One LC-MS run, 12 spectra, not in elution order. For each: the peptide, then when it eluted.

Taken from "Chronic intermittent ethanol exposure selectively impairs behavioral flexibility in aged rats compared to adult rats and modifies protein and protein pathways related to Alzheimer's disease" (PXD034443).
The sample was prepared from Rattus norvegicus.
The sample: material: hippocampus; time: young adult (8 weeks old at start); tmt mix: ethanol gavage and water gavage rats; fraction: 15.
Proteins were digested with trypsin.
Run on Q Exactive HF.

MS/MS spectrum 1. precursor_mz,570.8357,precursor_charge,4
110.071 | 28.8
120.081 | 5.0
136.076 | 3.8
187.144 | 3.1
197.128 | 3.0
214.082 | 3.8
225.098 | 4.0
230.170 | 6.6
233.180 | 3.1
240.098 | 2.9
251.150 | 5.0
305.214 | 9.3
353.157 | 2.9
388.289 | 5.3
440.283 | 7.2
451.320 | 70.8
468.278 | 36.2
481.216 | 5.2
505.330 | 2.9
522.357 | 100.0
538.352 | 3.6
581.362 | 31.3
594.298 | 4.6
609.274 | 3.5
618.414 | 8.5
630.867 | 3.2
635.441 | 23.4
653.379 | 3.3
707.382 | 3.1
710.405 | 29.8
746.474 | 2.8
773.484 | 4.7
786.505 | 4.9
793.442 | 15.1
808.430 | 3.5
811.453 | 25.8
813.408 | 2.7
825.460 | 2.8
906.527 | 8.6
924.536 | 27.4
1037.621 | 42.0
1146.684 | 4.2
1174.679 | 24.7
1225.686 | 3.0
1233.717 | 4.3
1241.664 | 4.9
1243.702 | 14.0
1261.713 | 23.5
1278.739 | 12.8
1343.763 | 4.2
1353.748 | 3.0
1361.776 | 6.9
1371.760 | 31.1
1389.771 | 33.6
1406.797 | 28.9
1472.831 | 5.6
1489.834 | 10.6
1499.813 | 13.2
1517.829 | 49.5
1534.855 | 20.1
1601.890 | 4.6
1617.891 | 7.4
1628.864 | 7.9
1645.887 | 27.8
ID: (tmtpro)-YLETLLHSQQQLAK(tmtpro) (prob. 0.99)
Peak labels: 110.071 -> imm(H) | 136.076 -> imm(Y) | 225.098 -> internal-HS | 251.150 -> internal-LH | 305.214 -> whole tag | 353.157 -> internal-HSQ | 440.283 -> a1 | 451.320 -> y1 | 468.278 -> b1 | 481.216 -> internal-HSQQ | 505.330 -> y2-17 | 522.357 -> y2 | 581.362 -> b2 | 618.414 -> y3-17 | 635.441 -> y3 | 710.405 -> b3 | 746.474 -> y4-17 | 793.442 -> b4-18 | 811.453 -> b4 | 906.527 -> b5-18 | 924.536 -> b5 | 1037.621 -> b6 | 1146.684 -> a7 | 1174.679 -> b7 | 1233.717 -> a8 | 1243.702 -> y8 | 1261.713 -> b8 | 1361.776 -> a9 | 1371.760 -> b9-18 | 1389.771 -> b9 | 1489.834 -> a10 | 1499.813 -> b10-18 | 1517.829 -> b10 | 1617.891 -> a11 | 1628.864 -> b11-17 | 1645.887 -> b11
Eluted at 75.7 min

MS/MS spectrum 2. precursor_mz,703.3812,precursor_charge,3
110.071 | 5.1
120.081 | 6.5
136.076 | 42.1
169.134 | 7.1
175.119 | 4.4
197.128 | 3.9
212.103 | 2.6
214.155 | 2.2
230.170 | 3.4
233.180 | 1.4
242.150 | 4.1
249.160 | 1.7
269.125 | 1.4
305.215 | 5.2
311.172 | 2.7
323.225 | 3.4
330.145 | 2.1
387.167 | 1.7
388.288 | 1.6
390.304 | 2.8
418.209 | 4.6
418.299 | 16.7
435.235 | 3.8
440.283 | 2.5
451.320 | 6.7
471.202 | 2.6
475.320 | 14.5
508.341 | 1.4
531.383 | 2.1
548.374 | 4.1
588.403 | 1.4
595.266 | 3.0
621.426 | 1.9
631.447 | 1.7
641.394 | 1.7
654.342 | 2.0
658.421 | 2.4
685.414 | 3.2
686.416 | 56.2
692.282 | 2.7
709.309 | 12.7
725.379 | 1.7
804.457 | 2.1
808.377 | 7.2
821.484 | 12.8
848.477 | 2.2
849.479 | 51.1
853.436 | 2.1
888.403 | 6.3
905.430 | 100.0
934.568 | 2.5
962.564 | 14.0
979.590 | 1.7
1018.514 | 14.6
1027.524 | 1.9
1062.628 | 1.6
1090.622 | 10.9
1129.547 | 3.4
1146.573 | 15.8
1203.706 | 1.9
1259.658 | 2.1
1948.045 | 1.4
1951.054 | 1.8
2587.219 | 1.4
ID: (tmtpro)-LGPNYLQIPVNC(cam)PYR (prob. 0.99)
Peak labels: 136.076 -> imm(Y) | 169.134 -> internal-PV-28 | 175.119 -> y1 | 197.128 -> internal-PV | 212.103 -> internal-PN | 214.155 -> internal-LQ-28 | 242.150 -> internal-LQ | 269.125 -> internal-GPN | 305.215 -> whole tag | 311.172 -> internal-PVN | 390.304 -> a1 | 418.209 -> y3-17 | 418.299 -> b1 | 435.235 -> y3 | 471.202 -> internal-PVNC(cam) | 475.320 -> b2 | 595.266 -> y4 | 658.421 -> a4 | 686.416 -> b4 | 692.282 -> y5-17 | 709.309 -> y5 | 808.377 -> y6 | 821.484 -> a5 | 849.479 -> b5 | 888.403 -> y7-17 | 905.430 -> y7 | 934.568 -> a6 | 962.564 -> b6 | 1018.514 -> y8 | 1062.628 -> a7 | 1090.622 -> b7 | 1129.547 -> y9-17 | 1146.573 -> y9 | 1203.706 -> b8 | 1259.658 -> y10
Eluted at 81.5 min

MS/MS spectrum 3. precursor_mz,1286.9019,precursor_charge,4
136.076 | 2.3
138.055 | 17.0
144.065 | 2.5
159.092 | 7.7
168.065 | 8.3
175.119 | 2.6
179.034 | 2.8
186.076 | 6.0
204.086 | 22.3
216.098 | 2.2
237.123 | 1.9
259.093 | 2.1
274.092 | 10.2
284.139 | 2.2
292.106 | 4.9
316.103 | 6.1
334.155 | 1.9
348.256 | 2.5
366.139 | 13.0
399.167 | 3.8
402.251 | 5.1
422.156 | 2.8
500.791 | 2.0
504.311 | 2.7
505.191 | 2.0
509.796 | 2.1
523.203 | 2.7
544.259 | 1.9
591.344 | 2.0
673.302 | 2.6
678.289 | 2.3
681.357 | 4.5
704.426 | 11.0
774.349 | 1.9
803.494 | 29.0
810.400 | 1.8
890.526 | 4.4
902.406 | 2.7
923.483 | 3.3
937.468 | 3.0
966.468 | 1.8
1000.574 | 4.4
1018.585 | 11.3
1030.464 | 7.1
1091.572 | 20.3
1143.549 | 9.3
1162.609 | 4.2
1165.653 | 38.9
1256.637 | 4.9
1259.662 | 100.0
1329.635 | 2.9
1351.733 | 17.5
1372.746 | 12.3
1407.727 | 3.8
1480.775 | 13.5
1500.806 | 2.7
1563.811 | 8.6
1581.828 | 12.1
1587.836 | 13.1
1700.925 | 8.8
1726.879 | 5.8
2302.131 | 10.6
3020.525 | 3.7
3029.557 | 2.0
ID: (tmtpro)-AQSLVSQFWETYEELWPWLM(ox)ETQQIISQLPAPALEYETLR (prob. 0.98)
Peak labels: 136.076 -> imm(Y) | 159.092 -> imm(W) | 175.119 -> y1 | 216.098 -> internal-QS | 259.093 -> internal-EE | 284.139 -> internal-WP | 334.155 -> internal-FW | 348.256 -> a1 | 422.156 -> internal-YEE | 504.311 -> b2 | 523.203 -> internal-ETYE | 544.259 -> internal-PWLM(ox) | 591.344 -> b3 | 673.302 -> internal-PWLM(ox)E | 681.357 -> y5 | 704.426 -> b4 | 774.349 -> internal-PWLM(ox)ET | 803.494 -> b5 | 810.400 -> y6 | 890.526 -> b6 | 923.483 -> y7 | 1000.574 -> b7-18 | 1018.585 -> b7 | 1091.572 -> y9 | 1162.609 -> y10 | 1165.653 -> b8 | 1259.662 -> y11 | 1351.733 -> b9 | 1372.746 -> y12 | 1480.775 -> b10 | 1500.806 -> y13 | 1563.811 -> b11-18 | 1581.828 -> b11 | 1587.836 -> y14 | 1700.925 -> y15 | 1726.879 -> b12-18 | 2302.131 -> b16 | 3029.557 -> y25
Eluted at 109.4 min

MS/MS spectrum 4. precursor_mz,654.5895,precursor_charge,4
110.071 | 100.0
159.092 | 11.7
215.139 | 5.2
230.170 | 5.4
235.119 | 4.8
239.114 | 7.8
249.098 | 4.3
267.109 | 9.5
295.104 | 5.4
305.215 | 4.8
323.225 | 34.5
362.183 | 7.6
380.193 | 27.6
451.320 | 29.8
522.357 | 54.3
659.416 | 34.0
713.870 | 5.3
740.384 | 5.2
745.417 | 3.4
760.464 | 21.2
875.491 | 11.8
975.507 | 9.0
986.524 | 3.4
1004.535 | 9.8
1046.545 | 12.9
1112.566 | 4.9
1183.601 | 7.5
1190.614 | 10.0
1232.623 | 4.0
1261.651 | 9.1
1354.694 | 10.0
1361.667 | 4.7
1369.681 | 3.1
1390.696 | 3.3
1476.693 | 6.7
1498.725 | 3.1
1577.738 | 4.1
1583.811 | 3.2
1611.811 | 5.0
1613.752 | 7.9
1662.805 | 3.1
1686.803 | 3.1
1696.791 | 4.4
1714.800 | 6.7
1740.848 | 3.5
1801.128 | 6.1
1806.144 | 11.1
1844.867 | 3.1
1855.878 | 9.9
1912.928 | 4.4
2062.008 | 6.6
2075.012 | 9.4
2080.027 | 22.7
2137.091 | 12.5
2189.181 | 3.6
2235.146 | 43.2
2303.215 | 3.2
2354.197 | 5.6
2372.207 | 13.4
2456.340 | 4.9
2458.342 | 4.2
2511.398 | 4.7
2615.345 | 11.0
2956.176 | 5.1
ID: (tmtpro)-IEHPTAGNTEAWEDTHAK(tmtpro) (prob. 0.99)
Peak labels: 110.071 -> imm(H) | 159.092 -> imm(W) | 235.119 -> internal-HP | 239.114 -> internal-TH | 249.098 -> internal-EH-18 | 267.109 -> internal-EH | 305.215 -> whole tag | 451.320 -> y1 | 522.357 -> y2 | 659.416 -> y3 | 760.464 -> y4 | 875.491 -> y5 | 986.524 -> y6-18 | 1004.535 -> y6 | 1190.614 -> y7 | 1261.651 -> y8 | 1354.694 -> b10 | 1390.696 -> y9 | 1583.811 -> a12 | 1611.811 -> b12 | 1662.805 -> y12 | 1740.848 -> b13 | 1855.878 -> b14 | 2615.345 -> p
Eluted at 30.8 min

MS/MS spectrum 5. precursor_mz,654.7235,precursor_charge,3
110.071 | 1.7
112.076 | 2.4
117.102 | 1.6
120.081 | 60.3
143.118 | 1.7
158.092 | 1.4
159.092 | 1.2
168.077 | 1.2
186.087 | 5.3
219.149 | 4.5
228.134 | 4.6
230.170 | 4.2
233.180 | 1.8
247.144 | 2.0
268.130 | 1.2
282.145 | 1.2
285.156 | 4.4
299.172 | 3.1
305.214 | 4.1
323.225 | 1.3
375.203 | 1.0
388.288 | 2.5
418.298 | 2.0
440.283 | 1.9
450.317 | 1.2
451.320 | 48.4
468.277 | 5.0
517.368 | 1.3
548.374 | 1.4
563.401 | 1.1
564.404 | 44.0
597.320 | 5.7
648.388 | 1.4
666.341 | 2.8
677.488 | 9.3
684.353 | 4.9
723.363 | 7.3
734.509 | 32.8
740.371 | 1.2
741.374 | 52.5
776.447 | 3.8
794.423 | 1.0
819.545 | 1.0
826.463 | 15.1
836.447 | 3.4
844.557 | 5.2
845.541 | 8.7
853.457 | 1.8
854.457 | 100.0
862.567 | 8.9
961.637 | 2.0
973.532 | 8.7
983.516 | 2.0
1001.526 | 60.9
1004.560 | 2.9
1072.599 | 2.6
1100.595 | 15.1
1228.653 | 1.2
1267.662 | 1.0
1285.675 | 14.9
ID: (tmtpro)-YESGLFVQGLLK(tmtpro) (prob. 0.99)
Peak labels: 120.081 -> imm(F) | 158.092 -> internal-QG-28 | 186.087 -> internal-QG | 219.149 -> internal-FV-28 | 228.134 -> internal-VQ | 247.144 -> internal-FV | 285.156 -> internal-VQG | 299.172 -> internal-QGL | 305.214 -> whole tag | 375.203 -> internal-FVQ | 440.283 -> a1 | 451.320 -> y1 | 468.277 -> b1 | 564.404 -> y2 | 597.320 -> b2 | 666.341 -> b3-18 | 677.488 -> y3 | 684.353 -> b3 | 723.363 -> b4-18 | 734.509 -> y4 | 741.374 -> b4 | 826.463 -> a5 | 836.447 -> b5-18 | 845.541 -> y5-17 | 854.457 -> b5 | 862.567 -> y5 | 961.637 -> y6 | 973.532 -> a6 | 983.516 -> b6-18 | 1001.526 -> b6 | 1072.599 -> a7 | 1100.595 -> b7 | 1228.653 -> b8 | 1267.662 -> b9-18 | 1285.675 -> b9
Eluted at 90.3 min

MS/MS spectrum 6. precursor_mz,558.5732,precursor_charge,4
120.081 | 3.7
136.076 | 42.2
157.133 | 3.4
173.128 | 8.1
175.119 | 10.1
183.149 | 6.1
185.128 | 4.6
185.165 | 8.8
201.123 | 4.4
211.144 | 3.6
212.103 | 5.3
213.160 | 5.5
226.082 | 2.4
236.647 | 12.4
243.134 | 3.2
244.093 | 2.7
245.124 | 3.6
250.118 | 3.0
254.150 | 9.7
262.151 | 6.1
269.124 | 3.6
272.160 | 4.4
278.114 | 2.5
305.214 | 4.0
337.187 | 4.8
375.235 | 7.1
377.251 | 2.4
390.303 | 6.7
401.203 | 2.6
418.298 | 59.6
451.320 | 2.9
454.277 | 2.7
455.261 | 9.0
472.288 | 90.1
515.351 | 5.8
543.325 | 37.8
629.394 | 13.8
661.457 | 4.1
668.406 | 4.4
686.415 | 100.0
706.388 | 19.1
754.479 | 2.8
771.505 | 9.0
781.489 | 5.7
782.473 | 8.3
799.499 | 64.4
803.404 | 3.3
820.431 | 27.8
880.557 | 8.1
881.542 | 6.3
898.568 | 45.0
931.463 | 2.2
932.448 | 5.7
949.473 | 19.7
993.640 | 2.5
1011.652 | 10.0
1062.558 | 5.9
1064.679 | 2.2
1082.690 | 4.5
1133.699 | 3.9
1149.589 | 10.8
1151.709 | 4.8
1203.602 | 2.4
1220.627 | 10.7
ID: (tmtpro)-LPNGLVIASLENYAPLSR (prob. 0.99)
Peak labels: 136.076 -> imm(Y) | 157.133 -> internal-IA-28 | 173.128 -> internal-SL-28 | 175.119 -> y1 | 183.149 -> internal-PL-28 | 185.128 -> internal-IA | 185.165 -> internal-LV-28 | 201.123 -> internal-SL | 211.144 -> internal-PL | 212.103 -> internal-PN | 213.160 -> internal-LV | 226.082 -> internal-EN-18 | 236.647 -> y4^2 | 243.134 -> internal-LE | 244.093 -> internal-EN | 245.124 -> y2-17 | 250.118 -> internal-NY-28 | 254.150 -> internal-IAS-18 | 262.151 -> y2 | 269.124 -> internal-PNG | 272.160 -> internal-IAS | 278.114 -> internal-NY | 305.214 -> whole tag | 375.235 -> y3 | 390.303 -> a1 | 401.203 -> internal-ASLE | 418.298 -> b1 | 454.277 -> y4-18 | 455.261 -> y4-17 | 472.288 -> y4 | 515.351 -> b2 | 543.325 -> y5 | 629.394 -> b3 | 668.406 -> b4-18 | 686.415 -> b4 | 706.388 -> y6 | 771.505 -> a5 | 781.489 -> b5-18 | 782.473 -> b5-17 | 799.499 -> b5 | 803.404 -> y7-17 | 820.431 -> y7 | 880.557 -> b6-18 | 881.542 -> b6-17 | 898.568 -> b6 | 931.463 -> y8-18 | 932.448 -> y8-17 | 949.473 -> y8 | 993.640 -> b7-18 | 1011.652 -> b7 | 1062.558 -> y9 | 1064.679 -> b8-18 | 1082.690 -> b8 | 1149.589 -> y10 | 1151.709 -> b9-18 | 1203.602 -> y11-17 | 1220.627 -> y11
Eluted at 98.2 min

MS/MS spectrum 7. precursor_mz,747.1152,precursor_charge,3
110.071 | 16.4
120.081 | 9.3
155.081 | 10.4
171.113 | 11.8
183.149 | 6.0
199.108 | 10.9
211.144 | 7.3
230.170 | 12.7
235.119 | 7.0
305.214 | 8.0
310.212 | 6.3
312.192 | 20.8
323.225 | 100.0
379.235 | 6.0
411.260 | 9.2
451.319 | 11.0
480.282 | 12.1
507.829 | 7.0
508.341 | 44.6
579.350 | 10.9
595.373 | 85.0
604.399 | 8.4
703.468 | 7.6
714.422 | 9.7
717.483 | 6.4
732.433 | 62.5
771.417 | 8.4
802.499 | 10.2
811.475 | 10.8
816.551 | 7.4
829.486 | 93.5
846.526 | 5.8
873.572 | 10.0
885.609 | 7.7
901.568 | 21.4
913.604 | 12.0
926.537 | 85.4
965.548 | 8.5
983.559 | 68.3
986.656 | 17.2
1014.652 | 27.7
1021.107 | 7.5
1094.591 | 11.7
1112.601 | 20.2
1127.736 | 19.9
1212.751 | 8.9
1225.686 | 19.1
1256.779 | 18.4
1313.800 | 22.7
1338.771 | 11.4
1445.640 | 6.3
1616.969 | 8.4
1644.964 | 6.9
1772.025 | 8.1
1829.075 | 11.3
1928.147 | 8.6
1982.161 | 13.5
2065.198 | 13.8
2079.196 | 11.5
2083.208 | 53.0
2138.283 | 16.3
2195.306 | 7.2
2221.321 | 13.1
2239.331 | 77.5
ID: (tmtpro)-TPLVSVLLEGPPHSGK(tmtpro) (prob. 0.95)
Peak labels: 110.071 -> imm(H) | 155.081 -> internal-GP | 183.149 -> internal-PL-28 | 211.144 -> internal-PL | 235.119 -> internal-PH | 305.214 -> whole tag | 310.212 -> internal-PLV | 451.319 -> y1 | 508.341 -> y2 | 595.373 -> y3 | 714.422 -> y4-18 | 732.433 -> y4 | 802.499 -> b5 | 811.475 -> y5-18 | 829.486 -> y5 | 873.572 -> a6 | 901.568 -> b6 | 926.537 -> y6 | 965.548 -> y7-18 | 983.559 -> y7 | 986.656 -> a7 | 1014.652 -> b7 | 1094.591 -> y8-18 | 1112.601 -> y8 | 1127.736 -> b8 | 1225.686 -> y9 | 1256.779 -> b9 | 1313.800 -> b10 | 1338.771 -> y10 | 1616.969 -> a13 | 1644.964 -> b13 | 2239.331 -> p
Eluted at 60.3 min

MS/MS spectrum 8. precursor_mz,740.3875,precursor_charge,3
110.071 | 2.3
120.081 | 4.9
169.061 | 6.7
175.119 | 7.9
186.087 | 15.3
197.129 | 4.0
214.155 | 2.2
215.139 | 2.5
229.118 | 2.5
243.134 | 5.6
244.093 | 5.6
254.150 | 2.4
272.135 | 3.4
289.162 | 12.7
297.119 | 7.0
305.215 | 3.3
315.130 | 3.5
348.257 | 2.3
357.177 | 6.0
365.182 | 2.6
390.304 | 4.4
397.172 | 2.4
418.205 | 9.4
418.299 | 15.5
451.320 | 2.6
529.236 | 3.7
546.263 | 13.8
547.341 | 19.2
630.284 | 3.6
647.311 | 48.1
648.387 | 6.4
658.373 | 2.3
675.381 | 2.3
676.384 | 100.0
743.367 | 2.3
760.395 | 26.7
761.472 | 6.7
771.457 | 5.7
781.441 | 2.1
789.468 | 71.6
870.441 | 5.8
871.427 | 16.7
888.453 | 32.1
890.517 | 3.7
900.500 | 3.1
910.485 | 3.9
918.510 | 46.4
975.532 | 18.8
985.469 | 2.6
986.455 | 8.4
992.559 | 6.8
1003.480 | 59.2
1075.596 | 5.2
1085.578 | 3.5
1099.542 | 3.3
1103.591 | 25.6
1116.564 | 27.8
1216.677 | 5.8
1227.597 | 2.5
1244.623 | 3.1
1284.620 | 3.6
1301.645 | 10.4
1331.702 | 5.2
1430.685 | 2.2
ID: (tmtpro)-IEELEGQLDQLTQENR (prob. 0.99)
Peak labels: 175.119 -> y1 | 186.087 -> internal-GQ | 197.129 -> internal-LT-18 | 215.139 -> internal-LT | 229.118 -> internal-LD | 243.134 -> internal-EL | 244.093 -> internal-DQ | 272.135 -> y2-17 | 289.162 -> y2 | 297.119 -> internal-EGQ-18 | 305.215 -> whole tag | 315.130 -> internal-EGQ | 357.177 -> internal-QLD | 390.304 -> a1 | 418.205 -> y3 | 418.299 -> b1 | 529.236 -> y4-17 | 546.263 -> y4 | 547.341 -> b2 | 630.284 -> y5-17 | 647.311 -> y5 | 648.387 -> a3 | 658.373 -> b3-18 | 676.384 -> b3 | 743.367 -> y6-17 | 760.395 -> y6 | 761.472 -> a4 | 771.457 -> b4-18 | 789.468 -> b4 | 870.441 -> y7-18 | 871.427 -> y7-17 | 888.453 -> y7 | 890.517 -> a5 | 900.500 -> b5-18 | 918.510 -> b5 | 975.532 -> b6 | 985.469 -> y8-18 | 986.455 -> y8-17 | 1003.480 -> y8 | 1075.596 -> a7 | 1085.578 -> b7-18 | 1099.542 -> y9-17 | 1103.591 -> b7 | 1116.564 -> y9 | 1216.677 -> b8 | 1227.597 -> y10-17 | 1244.623 -> y10 | 1284.620 -> y11-17 | 1301.645 -> y11 | 1331.702 -> b9 | 1430.685 -> y12
Eluted at 89.2 min

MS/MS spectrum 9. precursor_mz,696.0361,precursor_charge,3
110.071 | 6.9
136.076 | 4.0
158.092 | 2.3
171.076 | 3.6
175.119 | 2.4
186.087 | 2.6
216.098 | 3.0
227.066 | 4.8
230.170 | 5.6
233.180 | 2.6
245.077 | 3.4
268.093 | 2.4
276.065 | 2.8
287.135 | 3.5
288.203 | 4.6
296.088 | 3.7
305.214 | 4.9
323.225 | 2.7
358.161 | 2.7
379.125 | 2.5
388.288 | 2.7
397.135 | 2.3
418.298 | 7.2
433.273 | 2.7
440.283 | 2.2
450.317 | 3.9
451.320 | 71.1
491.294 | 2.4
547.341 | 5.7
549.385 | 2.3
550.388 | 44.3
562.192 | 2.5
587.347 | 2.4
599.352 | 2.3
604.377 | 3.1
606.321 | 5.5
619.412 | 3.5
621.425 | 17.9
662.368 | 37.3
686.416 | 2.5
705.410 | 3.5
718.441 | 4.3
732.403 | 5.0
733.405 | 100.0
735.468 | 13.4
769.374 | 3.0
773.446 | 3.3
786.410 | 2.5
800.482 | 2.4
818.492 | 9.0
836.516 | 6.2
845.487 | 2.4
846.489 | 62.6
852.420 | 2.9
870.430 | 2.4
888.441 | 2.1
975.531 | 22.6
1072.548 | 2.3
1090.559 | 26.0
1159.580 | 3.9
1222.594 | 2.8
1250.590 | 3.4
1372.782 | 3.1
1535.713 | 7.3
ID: (tmtpro)-LEDAIEDC(cam)TNAVK(tmtpro) (prob. 0.99)
Peak labels: 158.092 -> internal-NA-28 | 186.087 -> internal-NA | 216.098 -> internal-TN | 227.066 -> internal-ED-18 | 245.077 -> internal-ED | 276.065 -> internal-DC(cam) | 287.135 -> internal-TNA | 305.214 -> whole tag | 358.161 -> internal-IED | 418.298 -> b1 | 451.320 -> y1 | 547.341 -> b2 | 550.388 -> y2 | 621.425 -> y3 | 662.368 -> b3 | 705.410 -> a4 | 718.441 -> y4-17 | 733.405 -> b4 | 735.468 -> y4 | 818.492 -> a5 | 836.516 -> y5 | 846.489 -> b5 | 975.531 -> b6 | 1072.548 -> b7-18 | 1090.559 -> b7 | 1222.594 -> y8-18 | 1250.590 -> b8
Eluted at 69.5 min

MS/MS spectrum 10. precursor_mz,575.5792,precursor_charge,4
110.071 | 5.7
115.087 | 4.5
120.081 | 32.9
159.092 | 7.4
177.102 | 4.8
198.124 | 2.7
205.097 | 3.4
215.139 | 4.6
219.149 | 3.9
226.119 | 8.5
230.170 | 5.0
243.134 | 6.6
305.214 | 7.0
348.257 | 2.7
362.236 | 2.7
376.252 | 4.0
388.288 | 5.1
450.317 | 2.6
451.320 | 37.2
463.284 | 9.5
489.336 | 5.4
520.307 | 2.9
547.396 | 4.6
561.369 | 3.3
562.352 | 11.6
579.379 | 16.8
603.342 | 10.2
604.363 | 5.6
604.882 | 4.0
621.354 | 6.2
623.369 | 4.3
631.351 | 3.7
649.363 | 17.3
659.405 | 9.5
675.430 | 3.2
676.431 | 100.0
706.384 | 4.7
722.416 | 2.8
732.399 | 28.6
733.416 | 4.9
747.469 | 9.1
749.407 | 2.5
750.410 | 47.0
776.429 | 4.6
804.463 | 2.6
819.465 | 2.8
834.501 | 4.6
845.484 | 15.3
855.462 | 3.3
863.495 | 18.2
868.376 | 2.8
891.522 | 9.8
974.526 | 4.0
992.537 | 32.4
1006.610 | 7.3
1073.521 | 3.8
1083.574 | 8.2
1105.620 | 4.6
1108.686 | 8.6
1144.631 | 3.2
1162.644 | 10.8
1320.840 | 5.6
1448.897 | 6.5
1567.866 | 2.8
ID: (tmtpro)-GTWTLELGFVGSAPQK(tmtpro) (prob. 0.99)
Peak labels: 120.081 -> imm(F) | 159.092 -> imm(W) | 177.102 -> internal-GF-28 | 198.124 -> internal-PQ-28 | 205.097 -> internal-GF | 215.139 -> internal-TL | 226.119 -> internal-PQ | 243.134 -> internal-LE | 305.214 -> whole tag | 362.236 -> b1 | 451.320 -> y1 | 463.284 -> b2 | 561.369 -> y2-18 | 562.352 -> y2-17 | 579.379 -> y2 | 631.351 -> b3-18 | 649.363 -> b3 | 659.405 -> y3-17 | 676.431 -> y3 | 722.416 -> a4 | 732.399 -> b4-18 | 747.469 -> y4 | 750.410 -> b4 | 834.501 -> y5 | 845.484 -> b5-18 | 863.495 -> b5 | 891.522 -> y6 | 974.526 -> b6-18 | 992.537 -> b6 | 1105.620 -> b7 | 1144.631 -> b8-18 | 1162.644 -> b8
Eluted at 91.0 min

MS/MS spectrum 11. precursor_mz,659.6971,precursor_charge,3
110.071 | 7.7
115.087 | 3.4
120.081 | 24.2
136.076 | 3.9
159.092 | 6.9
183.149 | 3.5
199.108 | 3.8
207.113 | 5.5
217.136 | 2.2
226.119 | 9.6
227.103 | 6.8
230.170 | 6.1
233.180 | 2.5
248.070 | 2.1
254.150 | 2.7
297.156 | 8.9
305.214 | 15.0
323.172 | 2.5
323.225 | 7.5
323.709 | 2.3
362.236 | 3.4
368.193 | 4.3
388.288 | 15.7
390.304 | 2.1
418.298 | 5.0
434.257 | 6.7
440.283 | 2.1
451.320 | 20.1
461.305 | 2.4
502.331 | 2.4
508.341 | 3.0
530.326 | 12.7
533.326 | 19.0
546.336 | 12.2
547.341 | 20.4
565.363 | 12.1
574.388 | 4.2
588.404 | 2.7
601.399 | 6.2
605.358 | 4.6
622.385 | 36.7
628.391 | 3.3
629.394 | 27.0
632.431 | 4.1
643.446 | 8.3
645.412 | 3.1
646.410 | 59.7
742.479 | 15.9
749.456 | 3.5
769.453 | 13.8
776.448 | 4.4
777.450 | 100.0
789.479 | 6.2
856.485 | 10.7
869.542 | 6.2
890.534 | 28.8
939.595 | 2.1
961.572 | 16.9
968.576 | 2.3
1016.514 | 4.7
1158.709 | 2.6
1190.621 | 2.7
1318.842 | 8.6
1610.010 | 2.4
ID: (tmtpro)-EVIMLAC(cam)SFGNK(tmtpro) (prob. 0.99)
Peak labels: 120.081 -> imm(F) | 248.070 -> internal-C(cam)S | 305.214 -> whole tag | 434.257 -> b1 | 451.320 -> y1 | 533.326 -> b2 | 565.363 -> y2 | 605.358 -> y3-17 | 622.385 -> y3 | 646.410 -> b3 | 749.456 -> a4 | 769.453 -> y4 | 777.450 -> b4 | 856.485 -> y5 | 890.534 -> b5 | 961.572 -> b6 | 1016.514 -> y6 | 1190.621 -> b8-18
Eluted at 84.9 min

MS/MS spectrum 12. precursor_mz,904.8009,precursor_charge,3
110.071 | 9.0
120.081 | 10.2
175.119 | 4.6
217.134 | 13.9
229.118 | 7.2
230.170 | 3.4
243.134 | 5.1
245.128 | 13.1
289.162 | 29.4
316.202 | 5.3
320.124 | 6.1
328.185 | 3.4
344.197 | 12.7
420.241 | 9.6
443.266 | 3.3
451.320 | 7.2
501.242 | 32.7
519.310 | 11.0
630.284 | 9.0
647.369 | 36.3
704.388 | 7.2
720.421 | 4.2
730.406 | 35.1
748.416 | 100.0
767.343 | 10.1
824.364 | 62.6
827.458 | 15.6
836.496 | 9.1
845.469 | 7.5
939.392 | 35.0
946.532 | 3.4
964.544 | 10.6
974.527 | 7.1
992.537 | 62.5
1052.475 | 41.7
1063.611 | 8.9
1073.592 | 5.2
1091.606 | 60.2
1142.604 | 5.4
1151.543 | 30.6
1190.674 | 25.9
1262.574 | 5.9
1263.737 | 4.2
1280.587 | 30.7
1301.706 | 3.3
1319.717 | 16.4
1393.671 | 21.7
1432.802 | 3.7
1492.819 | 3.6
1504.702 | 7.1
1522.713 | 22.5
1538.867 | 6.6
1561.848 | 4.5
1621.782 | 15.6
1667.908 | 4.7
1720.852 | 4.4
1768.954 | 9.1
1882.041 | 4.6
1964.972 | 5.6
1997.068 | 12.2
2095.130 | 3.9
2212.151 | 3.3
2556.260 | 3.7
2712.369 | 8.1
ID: (tmtpro)-DVQTPFVVELEVLDGHEPDGGR (prob. 0.99)
Peak labels: 110.071 -> imm(H) | 120.081 -> imm(F) | 175.119 -> y1 | 217.134 -> internal-PF-28 | 229.118 -> internal-VE | 243.134 -> internal-EL | 245.128 -> internal-PF | 289.162 -> y3 | 328.185 -> internal-VVE | 344.197 -> internal-PFV | 420.241 -> b1 | 443.266 -> internal-PFVV | 501.242 -> y5 | 519.310 -> b2 | 630.284 -> y6 | 647.369 -> b3 | 720.421 -> a4 | 730.406 -> b4-18 | 748.416 -> b4 | 767.343 -> y7 | 824.364 -> y8 | 827.458 -> b5-18 | 845.469 -> b5 | 939.392 -> y9 | 964.544 -> a6 | 974.527 -> b6-18 | 992.537 -> b6 | 1052.475 -> y10 | 1063.611 -> a7 | 1073.592 -> b7-18 | 1091.606 -> b7 | 1151.543 -> y11 | 1190.674 -> b8 | 1262.574 -> y12-18 | 1280.587 -> y12 | 1301.706 -> b9-18 | 1319.717 -> b9 | 1393.671 -> y13 | 1432.802 -> b10 | 1504.702 -> y14-18 | 1522.713 -> y14 | 1561.848 -> b11 | 1621.782 -> y15 | 1720.852 -> y16 | 1964.972 -> y18 | 2212.151 -> b17 | 2712.369 -> p
Eluted at 89.9 min